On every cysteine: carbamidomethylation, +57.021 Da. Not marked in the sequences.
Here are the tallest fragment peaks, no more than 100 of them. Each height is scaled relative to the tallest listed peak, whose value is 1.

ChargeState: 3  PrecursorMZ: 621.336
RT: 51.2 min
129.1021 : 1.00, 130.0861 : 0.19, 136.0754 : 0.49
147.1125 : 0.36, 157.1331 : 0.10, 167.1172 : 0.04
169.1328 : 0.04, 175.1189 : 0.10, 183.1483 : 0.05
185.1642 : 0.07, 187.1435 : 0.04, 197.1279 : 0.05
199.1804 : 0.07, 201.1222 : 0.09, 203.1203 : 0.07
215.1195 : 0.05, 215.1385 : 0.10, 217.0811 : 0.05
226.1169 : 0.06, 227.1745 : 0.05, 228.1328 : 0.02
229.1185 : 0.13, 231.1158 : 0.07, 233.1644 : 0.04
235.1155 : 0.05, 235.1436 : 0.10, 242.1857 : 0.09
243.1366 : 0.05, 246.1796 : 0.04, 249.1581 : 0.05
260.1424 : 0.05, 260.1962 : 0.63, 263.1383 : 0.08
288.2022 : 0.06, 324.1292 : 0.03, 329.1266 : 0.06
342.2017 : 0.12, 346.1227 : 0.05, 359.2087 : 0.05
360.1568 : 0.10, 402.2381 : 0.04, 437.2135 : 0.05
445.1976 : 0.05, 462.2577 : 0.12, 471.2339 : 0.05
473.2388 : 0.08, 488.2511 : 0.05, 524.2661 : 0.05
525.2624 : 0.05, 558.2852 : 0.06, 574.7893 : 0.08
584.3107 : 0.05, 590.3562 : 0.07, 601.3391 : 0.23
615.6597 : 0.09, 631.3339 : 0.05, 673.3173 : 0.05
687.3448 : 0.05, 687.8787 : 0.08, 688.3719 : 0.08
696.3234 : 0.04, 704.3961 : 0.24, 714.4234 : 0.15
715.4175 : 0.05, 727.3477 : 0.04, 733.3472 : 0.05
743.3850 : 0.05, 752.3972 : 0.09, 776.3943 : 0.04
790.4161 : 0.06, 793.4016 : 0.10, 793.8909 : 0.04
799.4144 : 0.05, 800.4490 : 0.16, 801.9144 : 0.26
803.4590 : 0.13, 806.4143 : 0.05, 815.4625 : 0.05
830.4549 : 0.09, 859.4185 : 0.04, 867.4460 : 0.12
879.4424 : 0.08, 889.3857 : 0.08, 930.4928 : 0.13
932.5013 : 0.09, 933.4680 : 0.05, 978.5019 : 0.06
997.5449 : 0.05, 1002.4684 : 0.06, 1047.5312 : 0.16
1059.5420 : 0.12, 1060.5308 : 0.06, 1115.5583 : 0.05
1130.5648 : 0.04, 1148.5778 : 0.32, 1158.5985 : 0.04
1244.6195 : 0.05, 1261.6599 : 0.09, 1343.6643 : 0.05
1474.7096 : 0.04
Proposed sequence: KMVELITDEVNKSDLK
Probability correct: 0.99
PTMs: none
Chemical formula: C80H140N20O28S
Explained intensity: 67%
Protein match: Small ribosomal subunit protein eS1 (100115751, A0A7M7LJ09)
Protein's organism: Nasonia vitripennis
Fragment assignments: y1-H2O (129.1021); y2 (260.1962); y1 (147.1125); y10 (1148.5778); b14(2+) (801.9144); y6 (704.3961); b5 (601.3391); y1-NH3 (130.0861); y9 (1047.5312); b6 (714.4234); y7 (803.4590); VE internal (229.1185); b8 (930.4928); y15(2+) (867.4460); VEL internal (342.2017); b9 (1059.5420); y4 (462.2577); IT internal (215.1385); MVE internal (360.1568); b14-NH3(2+) (793.4016); y8 (932.5013); y11 (1261.6599); parent-NH3(3+) (615.6597); y13(2+) (752.3972); y2-H2O (242.1857); VE-CO internal (201.1222); MVEL internal (473.2388); y10(2+) (574.7893); y12(2+) (687.8787); MV-CO internal (203.1203); LI-CO internal (199.1804); y5 (590.3562); MV internal (231.1158); b5-NH3 (584.3107); y9(2+) (524.2661); y11(2+) (631.3339); b3 (359.2087); b4 (488.2511); y13-H2O(2+) (743.3850); y11-NH3 (1244.6195); LI internal (227.1745); TD internal (217.0811); b2 (260.1424); b7 (815.4625); TDE internal (346.1227); IT-H2O internal (197.1279); b4-NH3 (471.2339); IT-CO internal (187.1435); b10 (1158.5985); y7(2+) (402.2381); y10-H2O (1130.5648)

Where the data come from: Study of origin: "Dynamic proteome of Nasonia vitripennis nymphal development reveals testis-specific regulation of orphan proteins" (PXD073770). organism=Nasonia vitripennis. enzyme=trypsin. Instrument for these spectra: Q Exactive HF.